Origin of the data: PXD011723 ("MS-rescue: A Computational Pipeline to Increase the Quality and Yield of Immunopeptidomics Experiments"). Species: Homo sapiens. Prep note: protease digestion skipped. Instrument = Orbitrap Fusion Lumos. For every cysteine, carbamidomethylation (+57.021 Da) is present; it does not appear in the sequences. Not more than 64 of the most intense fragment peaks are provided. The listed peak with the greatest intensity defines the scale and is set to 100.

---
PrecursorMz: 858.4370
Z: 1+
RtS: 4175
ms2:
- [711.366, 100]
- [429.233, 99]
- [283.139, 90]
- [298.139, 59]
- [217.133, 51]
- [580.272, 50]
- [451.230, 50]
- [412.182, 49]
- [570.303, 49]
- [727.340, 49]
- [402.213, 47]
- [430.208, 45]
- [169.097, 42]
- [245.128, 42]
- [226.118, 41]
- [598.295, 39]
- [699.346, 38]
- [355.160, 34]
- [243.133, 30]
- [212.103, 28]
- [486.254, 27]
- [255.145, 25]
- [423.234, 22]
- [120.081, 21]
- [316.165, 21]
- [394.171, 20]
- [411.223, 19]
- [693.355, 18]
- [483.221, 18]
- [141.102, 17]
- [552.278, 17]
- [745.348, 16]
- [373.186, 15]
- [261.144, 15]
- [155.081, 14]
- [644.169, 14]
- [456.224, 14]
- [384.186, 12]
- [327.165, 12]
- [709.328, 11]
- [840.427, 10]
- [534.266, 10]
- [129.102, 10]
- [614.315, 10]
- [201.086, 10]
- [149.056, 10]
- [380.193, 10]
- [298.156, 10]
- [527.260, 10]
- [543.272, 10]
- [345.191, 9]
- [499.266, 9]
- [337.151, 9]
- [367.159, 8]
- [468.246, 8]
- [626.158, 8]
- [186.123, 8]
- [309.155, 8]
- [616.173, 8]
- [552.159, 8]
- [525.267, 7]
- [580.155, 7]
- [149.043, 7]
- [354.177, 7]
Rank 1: FPAGGPAEL - 99%
Precursor error: +1.6 ppm
Intensity explained: 70%
Bonds covered: 8 of 8
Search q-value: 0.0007
Organism: Homo sapiens
Residues whose order the peaks leave open: none
Marked peaks: 120.081 is immonium F, 212.103 is int GGP, 217.133 is a2+, 226.118 is int PAG, 243.133 is y2-H2O+, 245.128 is b2+, 261.144 is y2+, 283.139 is int PAGG, 298.139 is int PAE, 316.165 is b3+, 345.191 is a4+, 355.160 is int GPAE, 373.186 is b4+, 380.193 is int PAGGP, 402.213 is a5+, 411.223 is y4-H2O+, 429.233 is y4+, 430.208 is b5+, 451.230 is int PAGGPA, 468.246 is y5-H2O+, 486.254 is y5+, 499.266 is a6+, 525.267 is y6-H2O+, 527.260 is b6+, 543.272 is y6+, 570.303 is a7+, 598.295 is b7+, 614.315 is y7+, 693.355 is y8-H2O+, 699.346 is a8+, 709.328 is b8-H2O+, 711.366 is y8+, 727.340 is b8+, 840.427 is p-H2O+